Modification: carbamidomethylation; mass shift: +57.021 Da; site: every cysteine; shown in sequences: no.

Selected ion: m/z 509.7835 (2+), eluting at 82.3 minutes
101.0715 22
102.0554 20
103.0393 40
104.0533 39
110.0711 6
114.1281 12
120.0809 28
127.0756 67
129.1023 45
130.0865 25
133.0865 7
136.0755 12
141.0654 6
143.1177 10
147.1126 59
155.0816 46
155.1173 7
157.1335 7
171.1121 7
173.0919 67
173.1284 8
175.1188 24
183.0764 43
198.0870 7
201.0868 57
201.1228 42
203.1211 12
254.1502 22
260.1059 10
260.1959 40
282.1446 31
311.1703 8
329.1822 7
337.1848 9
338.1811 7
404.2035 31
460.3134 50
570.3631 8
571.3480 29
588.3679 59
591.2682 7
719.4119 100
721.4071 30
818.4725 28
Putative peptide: EAVMQSILK 0.99
Precursor mass error: -0.4 ppm | Backbone bonds with an ion: 6 of 8 | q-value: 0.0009 | Observed mass: 1017.552 Da | Stretches of unproven order: E1-A2, S6-I7
Matched peaks:
719.4119  y6
173.0919  a2
588.3679  y5
147.1126  y1
201.0868  b2
460.3134  y4
129.1023  y1-H2O
183.0764  b2-H2O
201.1228  int. SI
260.1959  y2
104.0533  imm M
282.1446  b3-H2O
571.3480  y5-NH3
818.4725  y7
130.0865  y1-NH3
101.0715  imm Q
102.0554  a1
143.1177  int. AV-CO
260.1059  int. MQ
570.3631  y5-H2O
173.1284  int. SI-CO
311.1703  int. QSI-H2O
329.1822  int. QSI
171.1121  int. AV

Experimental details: Peptides were produced with trypsin as the protease. Acquisition: HCD on Q Exactive HF.